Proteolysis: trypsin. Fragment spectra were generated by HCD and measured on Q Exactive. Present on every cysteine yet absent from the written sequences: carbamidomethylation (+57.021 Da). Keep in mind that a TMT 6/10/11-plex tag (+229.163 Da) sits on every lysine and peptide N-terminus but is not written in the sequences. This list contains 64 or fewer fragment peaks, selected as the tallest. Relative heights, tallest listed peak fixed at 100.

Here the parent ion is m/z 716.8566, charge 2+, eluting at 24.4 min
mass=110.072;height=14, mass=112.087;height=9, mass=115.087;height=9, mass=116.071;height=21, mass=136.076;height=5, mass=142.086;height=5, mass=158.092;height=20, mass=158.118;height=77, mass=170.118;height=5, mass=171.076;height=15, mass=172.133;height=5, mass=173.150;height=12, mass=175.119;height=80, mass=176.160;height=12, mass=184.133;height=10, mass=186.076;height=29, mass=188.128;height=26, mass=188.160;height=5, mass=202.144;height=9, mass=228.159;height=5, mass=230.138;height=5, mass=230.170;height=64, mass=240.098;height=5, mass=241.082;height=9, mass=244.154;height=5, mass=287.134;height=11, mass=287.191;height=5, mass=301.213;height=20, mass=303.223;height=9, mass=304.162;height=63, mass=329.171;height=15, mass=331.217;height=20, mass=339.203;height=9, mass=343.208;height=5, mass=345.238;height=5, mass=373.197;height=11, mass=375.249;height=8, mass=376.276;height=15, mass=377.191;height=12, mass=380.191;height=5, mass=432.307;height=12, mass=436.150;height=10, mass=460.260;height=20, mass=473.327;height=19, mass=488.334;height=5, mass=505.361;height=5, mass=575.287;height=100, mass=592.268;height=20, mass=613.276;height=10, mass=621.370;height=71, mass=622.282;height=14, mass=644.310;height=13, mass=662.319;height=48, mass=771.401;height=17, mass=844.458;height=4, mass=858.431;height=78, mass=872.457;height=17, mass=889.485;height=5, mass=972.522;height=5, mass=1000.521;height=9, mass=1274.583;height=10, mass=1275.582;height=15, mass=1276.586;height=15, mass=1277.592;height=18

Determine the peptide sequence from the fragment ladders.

Precursor record: m/z 716.8566 | charge 2+ | neutral mass 1431.699 Da.

y series, read from the C-terminus, starting from water plus a proton (19.018):
y1 175.119: +156.101 = R
y2 304.162: +129.043 = E
y 771.401: +467.239 = an unassigned stretch
y 858.431: +87.030 = S
What is left from the last y ion to MH+: 574.27 = an unassigned stretch

Here is the b series, read from the N-terminus and starting from a proton (1.007):
b1 331.217: +330.210 = T with the terminal +229.16
b2 460.260: +129.043 = E
b3 575.287: +115.027 = D
b4 662.319: +87.032 = S
b6 872.457: +210.138 = possibly L/I + P (order not shown)
b7 1000.521: +128.064 = Q
From the final b ion to the whole peptide (MH+ minus water): 414.17 = an unassigned stretch

The complement of y 304.162 lies 129.03 from b 1000.521: E

That gives TEDS[gap 210.138]QEER; these steps do not settle the rest.

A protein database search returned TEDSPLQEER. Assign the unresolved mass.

210.138 Da is PL, whose residues add up to 210.137.
Its calculated mass is 1431.704 Da, and the precursor gives 1431.699.

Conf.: 0.90
Peak identities: 112.09 (imm(R-NH3)); 158.09 (y1-NH3); 175.12 (y1); 230.17 (intact tag); 287.13 (y2-NH3); 303.22 (a1); 304.16 (y2); 331.22 (b1); 339.20 (int(PLQ)); 460.26 (b2); 575.29 (b3); 644.31 (b4-H2O); 662.32 (b4); 771.40 (y6); 844.46 (a6); 858.43 (y7); 872.46 (b6); 972.52 (a7); 1000.52 (b7)